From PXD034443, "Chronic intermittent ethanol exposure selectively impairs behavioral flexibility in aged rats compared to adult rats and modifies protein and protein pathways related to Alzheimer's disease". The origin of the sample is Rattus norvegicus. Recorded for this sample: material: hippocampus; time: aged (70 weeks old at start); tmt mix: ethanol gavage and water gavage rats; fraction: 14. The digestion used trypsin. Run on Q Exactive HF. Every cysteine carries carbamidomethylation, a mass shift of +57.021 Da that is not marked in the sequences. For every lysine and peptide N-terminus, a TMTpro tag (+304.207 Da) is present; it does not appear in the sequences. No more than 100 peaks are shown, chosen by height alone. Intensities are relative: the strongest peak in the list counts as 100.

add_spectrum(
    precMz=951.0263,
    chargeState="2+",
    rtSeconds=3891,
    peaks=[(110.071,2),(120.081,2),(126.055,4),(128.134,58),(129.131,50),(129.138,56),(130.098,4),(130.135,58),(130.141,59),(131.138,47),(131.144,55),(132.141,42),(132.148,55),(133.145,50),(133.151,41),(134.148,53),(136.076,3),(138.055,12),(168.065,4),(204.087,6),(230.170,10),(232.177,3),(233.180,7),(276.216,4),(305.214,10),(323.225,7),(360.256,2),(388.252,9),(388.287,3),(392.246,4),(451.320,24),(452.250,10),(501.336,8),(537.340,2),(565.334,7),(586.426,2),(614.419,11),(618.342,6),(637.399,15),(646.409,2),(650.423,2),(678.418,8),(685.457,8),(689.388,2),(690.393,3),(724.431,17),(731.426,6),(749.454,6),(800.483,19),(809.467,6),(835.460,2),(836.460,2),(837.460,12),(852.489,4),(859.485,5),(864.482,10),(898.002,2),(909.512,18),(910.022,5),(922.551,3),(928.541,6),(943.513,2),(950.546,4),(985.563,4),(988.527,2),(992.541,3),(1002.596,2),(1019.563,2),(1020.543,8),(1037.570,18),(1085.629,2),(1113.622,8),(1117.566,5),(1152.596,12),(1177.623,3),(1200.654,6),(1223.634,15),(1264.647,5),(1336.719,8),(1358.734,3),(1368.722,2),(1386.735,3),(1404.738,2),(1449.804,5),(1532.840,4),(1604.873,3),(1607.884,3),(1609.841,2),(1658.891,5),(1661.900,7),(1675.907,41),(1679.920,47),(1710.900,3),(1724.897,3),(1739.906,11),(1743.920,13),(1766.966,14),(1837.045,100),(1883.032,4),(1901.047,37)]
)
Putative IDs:
#1 M[+15.9949]LLADQGQSWK: 0.99
Chemical formula: C72[13C]14H139N17[15N]4O24S; Monoisotopic mass: 1900.0374 Da; Error: +0.4 ppm; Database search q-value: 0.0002; Order taken from the database: none
Peaks accounted for: 128.134 (tag reporter), 129.131 (tag reporter), 129.138 (tag reporter), 130.135 (tag reporter), 130.141 (tag reporter), 131.138 (tag reporter), 131.144 (tag reporter), 132.141 (tag reporter), 132.148 (tag reporter), 133.145 (tag reporter), 133.151 (tag reporter), 134.148 (tag reporter), 305.214 (cleaved tag), 451.320 (y1), 452.250 (b1), 501.336 (b2-CH4SO), 537.340 (a2), 565.334 (b2), 614.419 (b3-CH4SO), 637.399 (y2), 650.423 (a3), 678.418 (b3), 685.457 (b4-CH4SO), 724.431 (y3), 749.454 (b4), 800.483 (b5-CH4SO), 835.460 (y4-NH3), 852.489 (y4), 864.482 (b5), 909.512 (y5), 928.541 (b6-CH4SO), 985.563 (b7-CH4SO), 992.541 (b6), 1019.563 (y6-H2O), 1020.543 (y6-NH3), 1037.570 (y6), 1113.622 (b8-CH4SO), 1152.596 (y7), 1177.623 (b8), 1200.654 (b9-CH4SO), 1223.634 (y8), 1264.647 (b9), 1336.719 (y9), 1386.735 (b10-CH4SO), 1449.804 (y10), 1901.047 (prec)